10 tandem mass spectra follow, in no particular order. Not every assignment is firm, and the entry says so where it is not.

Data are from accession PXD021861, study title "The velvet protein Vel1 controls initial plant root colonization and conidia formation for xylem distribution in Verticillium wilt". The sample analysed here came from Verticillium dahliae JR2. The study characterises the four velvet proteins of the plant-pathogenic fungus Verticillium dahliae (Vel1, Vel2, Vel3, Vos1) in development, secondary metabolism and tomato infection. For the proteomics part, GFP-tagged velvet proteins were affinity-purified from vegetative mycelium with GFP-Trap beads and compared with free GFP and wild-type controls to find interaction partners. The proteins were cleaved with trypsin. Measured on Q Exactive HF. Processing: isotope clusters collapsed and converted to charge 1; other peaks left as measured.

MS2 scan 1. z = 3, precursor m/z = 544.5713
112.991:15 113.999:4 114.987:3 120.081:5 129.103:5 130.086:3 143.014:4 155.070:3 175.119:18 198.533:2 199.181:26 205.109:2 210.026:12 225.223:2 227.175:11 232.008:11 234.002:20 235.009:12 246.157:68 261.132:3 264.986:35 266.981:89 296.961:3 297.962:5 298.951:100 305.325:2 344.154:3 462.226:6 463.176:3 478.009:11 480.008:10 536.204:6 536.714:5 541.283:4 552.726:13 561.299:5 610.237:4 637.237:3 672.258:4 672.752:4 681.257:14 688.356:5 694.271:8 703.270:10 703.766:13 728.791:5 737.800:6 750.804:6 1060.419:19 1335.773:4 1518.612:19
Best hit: ILADDFGWDVTDAR plus a calcium ion in place of two protons (+37.947 Da), site not determined (good, 90%)
Observed mass: 1630.692 Da
Peaks accounted for:
* 175.119 = y_1 +R
* 246.157 = y_2 +A
* 462.226 = y_4 +TD
* 561.299 = y_5 +V
* 552.726 = y_9++
* 610.237 = y_10++ +D
* 703.270 = y_12++ +AD
* 1518.612 = y_13 +L
* 227.175 = b_2 +IL
* 344.154 = y_3-NH3
* 694.271 = y_12-H2O++
* 750.804 = y_13-H2O++
* 199.181 = a_2
* 120.081 = imm(F)
* 703.766 = y_12++ 13C

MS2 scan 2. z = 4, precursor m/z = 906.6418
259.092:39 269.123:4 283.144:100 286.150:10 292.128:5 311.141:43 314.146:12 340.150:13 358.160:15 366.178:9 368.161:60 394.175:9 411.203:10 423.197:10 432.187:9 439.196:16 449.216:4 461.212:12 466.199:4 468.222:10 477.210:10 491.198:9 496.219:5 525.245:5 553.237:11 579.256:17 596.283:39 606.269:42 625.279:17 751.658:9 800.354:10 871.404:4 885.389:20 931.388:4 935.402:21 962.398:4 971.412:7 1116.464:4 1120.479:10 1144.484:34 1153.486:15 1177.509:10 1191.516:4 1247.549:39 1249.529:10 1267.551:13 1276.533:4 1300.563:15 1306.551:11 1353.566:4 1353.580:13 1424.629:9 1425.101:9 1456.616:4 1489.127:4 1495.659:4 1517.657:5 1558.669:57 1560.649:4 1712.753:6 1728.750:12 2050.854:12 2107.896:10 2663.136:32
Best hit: FYGAGGAPGGMPGGM(ox)PGGAPGGPGGPGATH(cam)DDGPTVEEVD (speculative, 20%); alternatively FYGAGGAPGGMPGGM(ox)PGGAPGGPGGPGATHD(cam)DGPTVEEVD (speculative, 5%); alternatively FYGAGGAPGGMPGGM(ox)PGGAPGGPGGPGATHDD(cam)GPTVEEVD (speculative, 5%)
Observed mass: 3622.538 Da
Peaks accounted for for the leading candidate:
* 491.198 = y_4
* 311.141 = b_2 +FY
* 368.161 = b_3 +G
* 439.196 = b_4 +A
* 496.219 = b_5 +G
* 553.237 = b_6 +G
* 1120.479 = b_13
* 1177.509 = b_14 +G
* 1517.657 = b_35++
* 606.269 = b_7-H2O
* 1306.551 = b_15-H2O
* 2107.896 = b_26-H2O
* 283.144 = a_2
* 411.203 = a_4
* 468.222 = a_5
* 525.245 = a_6
* 269.123 = int. GGPG
* 292.128 = int. YGA
* 340.150 = int. VEE-H2O
* 358.160 = int. VEE
* 366.178 = int. PGGPG
* 423.197 = int. PGGPGG

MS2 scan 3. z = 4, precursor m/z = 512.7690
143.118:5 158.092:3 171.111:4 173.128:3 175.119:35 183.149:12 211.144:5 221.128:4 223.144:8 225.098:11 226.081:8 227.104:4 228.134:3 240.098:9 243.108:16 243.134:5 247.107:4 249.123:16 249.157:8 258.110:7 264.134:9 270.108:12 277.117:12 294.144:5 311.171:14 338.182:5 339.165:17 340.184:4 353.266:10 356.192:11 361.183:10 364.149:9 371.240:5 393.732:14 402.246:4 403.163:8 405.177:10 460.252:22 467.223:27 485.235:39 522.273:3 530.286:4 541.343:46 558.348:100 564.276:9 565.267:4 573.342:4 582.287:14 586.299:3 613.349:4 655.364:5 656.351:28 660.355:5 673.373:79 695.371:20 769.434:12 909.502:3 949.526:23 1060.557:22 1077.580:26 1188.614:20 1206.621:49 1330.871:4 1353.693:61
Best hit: QNLEPLFEQYIN(deam)NLRR (good, 90%); alternatively QNLEPLFEQYINN(deam)LRR (speculative, 5%)
Molecular formula: C91H142N26O28 | Observed mass: 2047.047 Da
Peaks accounted for for the leading candidate:
* 175.119 = y_1 +R
* 558.348 = y_4 +NLR
* 673.373 = y_5 +N(deam)
* 393.732 = y_6++ +I
* 949.526 = y_7 +Y
* 1077.580 = y_8 +Q
* 1206.621 = y_9 +E
* 1353.693 = y_10 +F
* 243.108 = b_2 +QN
* 356.192 = b_3 +L
* 485.235 = b_4 +E
* 582.287 = b_5 +P
* 695.371 = b_6 +L
* 158.092 = y_1-NH3
* 656.351 = y_5-NH3
* 769.434 = y_6-NH3
* 1060.557 = y_8-NH3
* 1188.614 = y_9-H2O
* 225.098 = b_2-H2O
* 226.081 = b_2-NH3
* 338.182 = b_3-H2O
* 339.165 = b_3-NH3
* 467.223 = b_4-H2O
* 564.276 = b_5-H2O
* 565.267 = b_5-NH3
* 183.149 = int. PL-CO
* 211.144 = int. PL
* 227.104 = int. EP
* 228.134 = int. NL
* 240.098 = int. EQ-H2O
* 243.134 = int. LE
* 249.123 = int. FE-CO
* 258.110 = int. EQ
* 277.117 = int. FE
* 340.184 = int. LEP
* 405.177 = int. FEQ

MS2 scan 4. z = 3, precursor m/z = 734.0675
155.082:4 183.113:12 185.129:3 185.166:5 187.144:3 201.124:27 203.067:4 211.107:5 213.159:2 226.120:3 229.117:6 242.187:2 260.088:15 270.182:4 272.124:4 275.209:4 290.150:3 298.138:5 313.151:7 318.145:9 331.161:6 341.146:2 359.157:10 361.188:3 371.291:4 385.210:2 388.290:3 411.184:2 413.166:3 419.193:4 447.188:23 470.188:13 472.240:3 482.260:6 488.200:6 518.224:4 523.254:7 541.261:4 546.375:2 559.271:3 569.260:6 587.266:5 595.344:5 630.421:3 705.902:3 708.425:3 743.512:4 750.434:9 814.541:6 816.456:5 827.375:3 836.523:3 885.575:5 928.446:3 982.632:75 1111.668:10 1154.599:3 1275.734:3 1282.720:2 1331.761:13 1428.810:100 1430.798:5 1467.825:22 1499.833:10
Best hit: EVSDGVIAPGYEPAALEILKK via the M+1 peak (firm, 99%)
Molecular formula: C100H163N23O32 | Observed mass: 2199.181 Da (M+1 peak)
Peaks accounted for:
* 275.209 = y_2 +KK
* 388.290 = y_3 +L
* 630.421 = y_5 +EI
* 743.512 = y_6 +L
* 814.541 = y_7 +A
* 885.575 = y_8 +A
* 982.632 = y_9 +P
* 1111.668 = y_10 +E
* 1331.761 = y_12 +GY
* 1428.810 = y_13 +P
* 1499.833 = y_14 +A
* 750.434 = y_14++
* 229.117 = b_2 +EV
* 488.200 = b_5 +SDG
* 587.266 = b_6 +V
* 705.902 = y_13-H2O++
* 211.107 = b_2-H2O
* 298.138 = b_3-H2O
* 413.166 = b_4-H2O
* 470.188 = b_5-H2O
* 569.260 = b_6-H2O
* 201.124 = a_2
* 559.271 = a_6
* 155.082 = int. PG
* 185.129 = int. IA
* 185.166 = int. VI-CO
* 203.067 = int. SD
* 213.159 = int. VI
* 226.120 = int. APG
* 242.187 = int. LK
* 260.088 = int. SDG
* 270.182 = int. GVI
* 272.124 = int. DGV
* 318.145 = int. PGY
* 359.157 = int. VSDG
* 385.210 = int. DGVI
* 447.188 = int. PGYE
* 482.260 = int. PAALE
* 595.344 = int. PAALEI

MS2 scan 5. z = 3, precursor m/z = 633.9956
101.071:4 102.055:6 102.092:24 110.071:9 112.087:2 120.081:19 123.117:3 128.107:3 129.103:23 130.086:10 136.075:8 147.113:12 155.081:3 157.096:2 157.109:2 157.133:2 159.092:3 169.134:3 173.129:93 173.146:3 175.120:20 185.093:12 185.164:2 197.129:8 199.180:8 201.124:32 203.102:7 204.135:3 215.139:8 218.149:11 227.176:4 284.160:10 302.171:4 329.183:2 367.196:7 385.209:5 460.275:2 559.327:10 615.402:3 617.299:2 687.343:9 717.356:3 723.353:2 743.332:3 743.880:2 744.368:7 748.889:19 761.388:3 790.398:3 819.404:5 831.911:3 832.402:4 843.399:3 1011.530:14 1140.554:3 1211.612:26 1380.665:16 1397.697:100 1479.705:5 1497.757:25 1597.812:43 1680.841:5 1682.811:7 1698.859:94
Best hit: SLTTVWAEHLSDEVRR via the M+1 peak (firm, 99%)
Molecular formula: C82H131N25O27 | Observed mass: 1898.965 Da (M+1 peak)
Peaks accounted for:
* 175.120 = y_1 +R
* 559.327 = y_4 +EVR
* 761.388 = y_6 +SD
* 1011.530 = y_8 +HL
* 1140.554 = y_9 +E
* 1211.612 = y_10 +A
* 1397.697 = y_11 +W
* 748.889 = y_12++ +V
* 1597.812 = y_13 +T
* 1698.859 = y_14 +T
* 201.124 = b_2 +SL
* 302.171 = b_3 +T
* 157.109 = y_1-H2O
* 744.368 = y_6-NH3
* 1380.665 = y_11-NH3
* 790.398 = y_13-H2O++
* 1680.841 = y_14-H2O
* 284.160 = b_3-H2O
* 385.209 = b_4-H2O
* 173.129 = a_2
* 185.093 = int. TT-H2O
* 197.129 = int. LT-H2O
* 203.102 = int. TT
* 215.139 = int. LT
* 102.055 = imm(E)
* 110.071 = imm(H)
* 112.087 = imm(R-NH3)
* 159.092 = imm(W)

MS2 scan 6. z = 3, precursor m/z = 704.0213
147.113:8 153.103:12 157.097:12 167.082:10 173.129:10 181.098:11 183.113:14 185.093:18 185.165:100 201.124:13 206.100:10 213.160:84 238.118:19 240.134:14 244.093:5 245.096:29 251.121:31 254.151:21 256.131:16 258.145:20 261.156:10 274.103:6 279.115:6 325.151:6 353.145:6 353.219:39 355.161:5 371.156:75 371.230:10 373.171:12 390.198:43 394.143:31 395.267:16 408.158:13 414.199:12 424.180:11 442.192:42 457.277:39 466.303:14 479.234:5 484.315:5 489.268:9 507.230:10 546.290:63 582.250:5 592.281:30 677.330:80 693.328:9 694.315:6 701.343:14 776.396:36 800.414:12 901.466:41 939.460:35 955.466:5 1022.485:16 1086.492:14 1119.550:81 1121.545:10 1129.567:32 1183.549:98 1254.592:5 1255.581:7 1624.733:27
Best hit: VIISAPSADAPM(ox)YVMGVNEK via the M+2 peak (firm, 99%)
Molecular formula: C92H150N22O30S2 | Observed mass: 2109.042 Da (M+2 peak)
Peaks accounted for:
* 147.113 = y_1 +K
* 390.198 = y_3 +NE
* 489.268 = y_4 +V
* 546.290 = y_5 +G
* 677.330 = y_6 +M
* 776.396 = y_7 +V
* 939.460 = y_8 +Y
* 1086.492 = y_9 +M(ox)
* 1183.549 = y_10 +P
* 592.281 = y_10++
* 1254.592 = y_11 +A
* 1624.733 = y_15
* 213.160 = b_2 +VI
* 484.315 = b_5 +ISA
* 258.145 = y_2-H2O
* 373.171 = y_3-NH3
* 1119.550 = y_10-CH4SO
* 395.267 = b_4-H2O
* 466.303 = b_5-H2O
* 185.165 = a_2
* 157.097 = int. GV
* 167.082 = int. PS-H2O
* 173.129 = int. IS-CO
* 183.113 = int. IS-H2O
* 185.093 = int. PS
* 201.124 = int. IS
* 238.118 = int. SAP-H2O
* 244.093 = int. NE
* 245.096 = int. PM(ox)
* 256.131 = int. SAP
* 274.103 = int. SAD
* 355.161 = int. ADAP
* 371.156 = int. PSAD
* 408.158 = int. PM(ox)Y
* 442.192 = int. PSADA
* 507.230 = int. PM(ox)YV

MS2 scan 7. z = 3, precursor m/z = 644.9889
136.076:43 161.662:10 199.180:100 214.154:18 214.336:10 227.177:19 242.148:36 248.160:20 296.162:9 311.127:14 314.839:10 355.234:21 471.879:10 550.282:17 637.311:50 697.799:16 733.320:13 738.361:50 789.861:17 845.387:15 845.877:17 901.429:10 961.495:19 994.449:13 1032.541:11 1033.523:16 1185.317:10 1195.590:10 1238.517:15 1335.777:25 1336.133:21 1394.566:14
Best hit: LLQLAGVEDAYTSSAGSTK with a sodium ion in place of a proton (+21.982 Da); the site is not settled (good, 90%)
Observed mass: 1931.945 Da
Peaks accounted for:
* 248.160 = y_2 +TK
* 550.282 = y_6
* 637.311 = y_7 +S
* 738.361 = y_8 +T
* 901.429 = y_9 +Y
* 1238.517 = y_12 +E(na)DA
* 697.799 = y_14++ +GV
* 733.320 = y_15++ +A
* 789.861 = y_16++ +L
* 227.177 = b_2 +LL
* 355.234 = b_3 +Q
* 961.495 = b_9
* 1032.541 = b_10 +A
* 1195.590 = b_11 +Y
* 845.387 = y_17-NH3++
* 199.180 = a_2
* 214.154 = int. LQ-CO
* 242.148 = int. LQ
* 136.076 = imm(Y)

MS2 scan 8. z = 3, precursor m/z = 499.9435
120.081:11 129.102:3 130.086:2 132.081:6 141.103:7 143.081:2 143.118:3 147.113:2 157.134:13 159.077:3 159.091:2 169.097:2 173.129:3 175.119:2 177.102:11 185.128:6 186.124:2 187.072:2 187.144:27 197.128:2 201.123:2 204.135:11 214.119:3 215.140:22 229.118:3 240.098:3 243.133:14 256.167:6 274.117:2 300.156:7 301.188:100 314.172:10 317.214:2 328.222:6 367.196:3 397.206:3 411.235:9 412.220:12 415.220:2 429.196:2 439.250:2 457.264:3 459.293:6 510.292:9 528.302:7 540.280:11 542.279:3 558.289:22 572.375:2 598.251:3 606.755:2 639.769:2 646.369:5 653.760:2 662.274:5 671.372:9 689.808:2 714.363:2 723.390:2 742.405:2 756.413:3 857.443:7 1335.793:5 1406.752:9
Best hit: TLLEAIDAIEQPK(cam) (tentative, 40%)
Observed mass: 1496.809 Da
Peaks accounted for:
* 204.135 = y_1 +K(cam)
* 301.188 = y_2 +P
* 558.289 = y_4 +EQ
* 671.372 = y_5 +I
* 742.405 = y_6 +A
* 857.443 = y_7 +D
* 215.140 = b_2 +TL
* 328.222 = b_3 +L
* 457.264 = b_4 +E
* 528.302 = b_5 +A
* 756.413 = b_7 +ID
* 186.124 = y_1-H2O
* 411.235 = y_3-H2O
* 412.220 = y_3-NH3
* 540.280 = y_4-H2O
* 197.128 = b_2-H2O
* 439.250 = b_4-H2O
* 510.292 = b_5-H2O
* 187.144 = a_2
* 157.134 = int. AI-CO
* 159.077 = int. DA-CO
* 185.128 = int. AI
* 187.072 = int. DA
* 201.123 = int. ID-CO
* 229.118 = int. ID
* 243.133 = int. LE
* 300.156 = int. AID
* 314.172 = int. LEA
* 429.196 = int. EAID

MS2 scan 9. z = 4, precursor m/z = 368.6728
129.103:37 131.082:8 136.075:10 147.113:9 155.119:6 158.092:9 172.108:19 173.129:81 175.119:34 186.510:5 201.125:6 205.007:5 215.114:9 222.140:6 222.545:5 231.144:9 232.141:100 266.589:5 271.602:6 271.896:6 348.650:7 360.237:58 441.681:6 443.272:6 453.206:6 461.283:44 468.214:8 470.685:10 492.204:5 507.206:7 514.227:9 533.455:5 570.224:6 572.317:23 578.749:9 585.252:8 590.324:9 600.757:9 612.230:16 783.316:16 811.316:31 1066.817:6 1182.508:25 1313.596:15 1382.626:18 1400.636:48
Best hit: ASLENSLEETKGR + a calcium ion in place of two protons (+37.947 Da) (site open) (good, 90%)
Observed mass: 1470.662 Da
Peaks accounted for:
* 175.119 = y_1 +R
* 232.141 = y_2 +G
* 360.237 = y_3 +K
* 461.283 = y_4 +T
* 231.144 = y_4++
* 590.324 = y_5 +E
* 600.757 = y_10++
* 1313.596 = y_11 +L
* 1400.636 = y_12 +S
* 158.092 = y_1-NH3
* 215.114 = y_2-NH3
* 172.108 = y_3-NH3++
* 443.272 = y_4-H2O
* 222.140 = y_4-H2O++
* 572.317 = y_5-H2O
* 1182.508 = y_10-H2O
* 1382.626 = y_12-H2O
* 131.082 = a_2
* 173.129 = int. SL-CO
* 201.125 = int. SL

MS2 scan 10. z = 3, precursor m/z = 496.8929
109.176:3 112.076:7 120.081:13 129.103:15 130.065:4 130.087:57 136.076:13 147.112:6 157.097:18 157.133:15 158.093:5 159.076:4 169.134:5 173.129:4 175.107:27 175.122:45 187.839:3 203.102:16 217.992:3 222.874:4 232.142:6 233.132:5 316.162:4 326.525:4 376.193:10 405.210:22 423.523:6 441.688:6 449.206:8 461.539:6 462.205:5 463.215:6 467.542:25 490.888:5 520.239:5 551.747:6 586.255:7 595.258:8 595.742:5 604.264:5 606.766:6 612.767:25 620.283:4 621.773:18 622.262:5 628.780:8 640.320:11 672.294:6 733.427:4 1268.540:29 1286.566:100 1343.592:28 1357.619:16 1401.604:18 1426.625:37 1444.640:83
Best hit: none found
Observed mass: 1487.657 Da